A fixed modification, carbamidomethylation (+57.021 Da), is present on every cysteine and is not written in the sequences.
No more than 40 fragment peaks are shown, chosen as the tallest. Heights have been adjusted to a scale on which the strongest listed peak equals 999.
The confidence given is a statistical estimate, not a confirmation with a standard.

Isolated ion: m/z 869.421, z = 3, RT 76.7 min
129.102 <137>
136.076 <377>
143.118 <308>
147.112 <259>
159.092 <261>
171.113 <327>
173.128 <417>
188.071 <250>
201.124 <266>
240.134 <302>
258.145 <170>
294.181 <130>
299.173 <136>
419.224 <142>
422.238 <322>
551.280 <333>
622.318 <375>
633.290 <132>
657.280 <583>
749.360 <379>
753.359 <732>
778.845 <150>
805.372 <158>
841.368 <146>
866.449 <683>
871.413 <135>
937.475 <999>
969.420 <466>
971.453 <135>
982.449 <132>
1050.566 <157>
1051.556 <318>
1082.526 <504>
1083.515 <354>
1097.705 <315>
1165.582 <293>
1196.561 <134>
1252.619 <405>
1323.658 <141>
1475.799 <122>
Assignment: IMM[Oxidation]HQPSAGIGGSASDIAIMAEQFK
Confidence in the match: low, 55%
Could also be: IM[Oxidation]MHQPSAGIGGSASDIAIMAEQFK (low, 40%)
The site of the modification is ambiguous.
Annotated peaks under the best match:
129.102 <137> y1-18
136.076 <377> unassigned
143.118 <308> int. GI-28
147.112 <259> y1
159.092 <261> unassigned
171.113 <327> int. GI
173.128 <417> unassigned
188.071 <250> unassigned
201.124 <266> unassigned
240.134 <302> unassigned
258.145 <170> unassigned
294.181 <130> y2
299.173 <136> int. AGIG
419.224 <142> unassigned
422.238 <322> y3
551.280 <333> y4
622.318 <375> y5
633.290 <132> b13-18^2+
657.280 <583> b5
749.360 <379> unassigned
753.359 <732> y6
778.845 <150> b16^2+
805.372 <158> unassigned
841.368 <146> b7
866.449 <683> y7
871.413 <135> unassigned
937.475 <999> y8
969.420 <466> b9
971.453 <135> unassigned
982.449 <132> unassigned
1050.566 <157> y9
1051.556 <318> unassigned
1082.526 <504> unassigned
1083.515 <354> unassigned
1097.705 <315> unassigned
1165.582 <293> y10
1196.561 <134> b12
1252.619 <405> y11
1323.658 <141> y12
1475.799 <122> unassigned

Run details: Digested with trypsin. Precursors were fragmented using HCD; instrument: Q Exactive.